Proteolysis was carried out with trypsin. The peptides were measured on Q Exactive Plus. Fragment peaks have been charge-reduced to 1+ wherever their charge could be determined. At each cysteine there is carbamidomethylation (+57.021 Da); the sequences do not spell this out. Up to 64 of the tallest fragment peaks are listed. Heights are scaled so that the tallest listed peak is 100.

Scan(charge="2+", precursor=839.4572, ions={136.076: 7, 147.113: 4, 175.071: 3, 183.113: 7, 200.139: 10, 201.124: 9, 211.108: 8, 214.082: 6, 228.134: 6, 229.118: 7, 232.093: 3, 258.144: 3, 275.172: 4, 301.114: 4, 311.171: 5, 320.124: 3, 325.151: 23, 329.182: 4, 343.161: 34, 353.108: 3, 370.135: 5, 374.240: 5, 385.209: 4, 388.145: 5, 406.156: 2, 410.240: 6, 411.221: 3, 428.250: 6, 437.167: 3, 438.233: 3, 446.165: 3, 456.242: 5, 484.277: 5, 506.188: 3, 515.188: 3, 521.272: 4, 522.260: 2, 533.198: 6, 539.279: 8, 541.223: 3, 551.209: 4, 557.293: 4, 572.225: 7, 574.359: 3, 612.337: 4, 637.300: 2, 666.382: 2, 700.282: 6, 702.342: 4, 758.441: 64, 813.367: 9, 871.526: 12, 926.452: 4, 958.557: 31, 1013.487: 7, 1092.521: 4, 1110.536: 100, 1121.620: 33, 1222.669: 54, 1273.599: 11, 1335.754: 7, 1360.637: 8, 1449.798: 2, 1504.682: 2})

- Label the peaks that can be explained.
  147.113 y1 +K, 275.172 y2 +Q, 374.240 y3 +V, 574.359 y5 +SL, 758.441 y7 +PS, 871.526 y8 +L, 958.557 y9 +S, 1121.620 y10 +Y, 1222.669 y11 +T, 1335.754 y12 +I, 1449.798 y13 +N, 229.118 b2 +EV, 343.161 b3 +N, 456.242 b4 +I, 557.293 b5 +T, 258.144 y2-17, 211.108 b2-18, 325.151 b3-18, 438.233 b4-18, 539.279 b5-18, 702.342 b6-18, 201.124 a2, 428.250 a4, 175.071 int. SS, 200.139 int. NI-28, 228.134 int. NI, 311.171 int. NIT-18, 329.182 int. NIT, 385.209 int. SLPS, 484.277 int. PSSLV, 612.337 int. PSSLVQ, 136.076 imm Y

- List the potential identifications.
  {"EVNITYSLPSSLVQK": 0.99}

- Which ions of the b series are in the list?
  b2, b3, b4 and b5.

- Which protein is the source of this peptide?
  SusC-like TonB-dependent receptor (Fjoh_0403, A5FMY7), residues 1010 to 1024.